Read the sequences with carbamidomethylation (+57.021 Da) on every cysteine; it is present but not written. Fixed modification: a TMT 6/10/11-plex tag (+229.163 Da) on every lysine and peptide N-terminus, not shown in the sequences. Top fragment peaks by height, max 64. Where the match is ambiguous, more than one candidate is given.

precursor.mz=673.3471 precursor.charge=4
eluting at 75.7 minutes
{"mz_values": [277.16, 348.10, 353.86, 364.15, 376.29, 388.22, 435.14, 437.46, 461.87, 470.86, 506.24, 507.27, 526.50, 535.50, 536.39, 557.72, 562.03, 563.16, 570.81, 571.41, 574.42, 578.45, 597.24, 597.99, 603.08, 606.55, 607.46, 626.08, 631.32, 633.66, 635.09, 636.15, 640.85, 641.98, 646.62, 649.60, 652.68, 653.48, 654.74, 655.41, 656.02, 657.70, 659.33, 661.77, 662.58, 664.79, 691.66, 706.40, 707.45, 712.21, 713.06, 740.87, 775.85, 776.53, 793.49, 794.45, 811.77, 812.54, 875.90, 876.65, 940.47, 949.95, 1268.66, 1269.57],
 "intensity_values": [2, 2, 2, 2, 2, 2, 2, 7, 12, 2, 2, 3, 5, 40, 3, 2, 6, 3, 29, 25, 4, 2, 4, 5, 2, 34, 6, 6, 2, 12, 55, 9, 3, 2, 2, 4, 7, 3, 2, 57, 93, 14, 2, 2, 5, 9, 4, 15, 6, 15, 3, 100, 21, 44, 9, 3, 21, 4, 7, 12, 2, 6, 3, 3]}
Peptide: NYQASM(ox)EAAGIPVSFGGHRPLSR (confident)
Modifications: oxidation on M6
Chemical formula: C114[13C]4H185N34[15N]O35S
Theoretical neutral mass: 2689.3598 Da
Precursor mass error: -0.2 ppm
Intensity explained: 55%
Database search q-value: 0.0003
Source protein: Histone deacetylase 4 (HDAC4, P56524)
Organism: Homo sapiens
Observed mass: 2689.359 Da
Fragment matches: 507.27 (b2) | 535.50 (b7++ or y16-H2O+++) | 570.81 (b8++) | 606.55 (y11++ or b9++) | 633.66 (y18+++) | 635.09 (b10++ or b3) | 655.41 (y12++) | 706.40 (b4) | 707.45 (b4 isotope) | 712.21 (y13++) | 740.87 (y14++) | 775.85 (y15++) | 793.49 (b5) | 794.45 (b5 isotope) | 811.77 (y16++) | 875.90 (y17++) | 940.47 (b6) | 1268.66 (b10)

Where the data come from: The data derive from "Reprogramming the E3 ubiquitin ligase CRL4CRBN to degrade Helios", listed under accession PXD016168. Material from Homo sapiens was analysed. Sample details: run type: fraction series; strain: Jurkat; material: cells; health: T-cell acute lymphoblastic leukemia cell line; time: 4 hours; tmt channels: vehicle (DMSO) x3, ALV1 1 µM, ALV2 1 µM; fraction: 22. Cleaved with trypsin. The mass spectrometer used was Orbitrap Fusion Lumos, with CID as the fragmentation method. Expect fragment mass errors of up to 0.5 m/z.